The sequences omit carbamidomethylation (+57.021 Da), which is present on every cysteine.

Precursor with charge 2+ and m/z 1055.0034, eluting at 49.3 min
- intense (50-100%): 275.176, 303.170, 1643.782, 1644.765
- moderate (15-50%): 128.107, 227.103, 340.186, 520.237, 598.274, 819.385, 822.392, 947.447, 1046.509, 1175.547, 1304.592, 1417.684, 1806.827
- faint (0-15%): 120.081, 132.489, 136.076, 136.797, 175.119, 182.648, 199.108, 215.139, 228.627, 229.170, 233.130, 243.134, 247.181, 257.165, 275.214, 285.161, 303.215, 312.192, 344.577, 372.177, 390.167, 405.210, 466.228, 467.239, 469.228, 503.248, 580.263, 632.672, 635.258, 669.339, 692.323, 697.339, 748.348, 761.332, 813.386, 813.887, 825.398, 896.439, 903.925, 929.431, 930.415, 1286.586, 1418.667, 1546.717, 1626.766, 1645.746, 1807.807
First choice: (+42.01)-IFYPEIEEVQALDDTER
Estimated confidence: 75%
Close rivals: another sequence or form - 25%
Observed mass: 2107.992 Da
Matched peaks: imm(F) 120.081, a1 128.107, imm(Y) 136.076, y1 175.119, internal-PE-CO 199.108, internal-EI-CO 215.139, internal-PE 227.103, internal-EI 243.134, a2 275.176, b2-H2O 285.161, b2 303.170, internal-PEI 340.186, internal-EIE 372.177, internal-YPE 390.167, y3 405.210, b3 466.228, internal-PEIE 469.228, internal-YPEI 503.248, y4 520.237, internal-PEIEE 598.274, y5 635.258, b5 692.323, internal-PEIEEV 697.339, y6 748.348, y14-H2O²⁺ 813.386, y14-NH3²⁺ 813.887, y7 819.385, y14²⁺ 822.392, y15²⁺ 903.925, y8-H2O 929.431, y8-NH3 930.415, y8 947.447, y9 1046.509, y10 1175.547, y11-H2O 1286.586, y11 1304.592, y12 1417.684, y13 1546.717, y14-NH3 1626.766, y14 1643.782, y15 1806.827

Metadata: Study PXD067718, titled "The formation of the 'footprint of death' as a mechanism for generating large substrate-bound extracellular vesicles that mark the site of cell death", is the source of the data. organism=Homo sapiens. Sample details: strain: A431; treatment: BH3-mimetic cocktail (ABT-737 plus S63845); dose: 2.5 µM ABT-737, 0.5 µM S63845. Protease for the digest: trypsin. Mass spectrometer: Orbitrap Eclipse. Fragmentation method: HCD.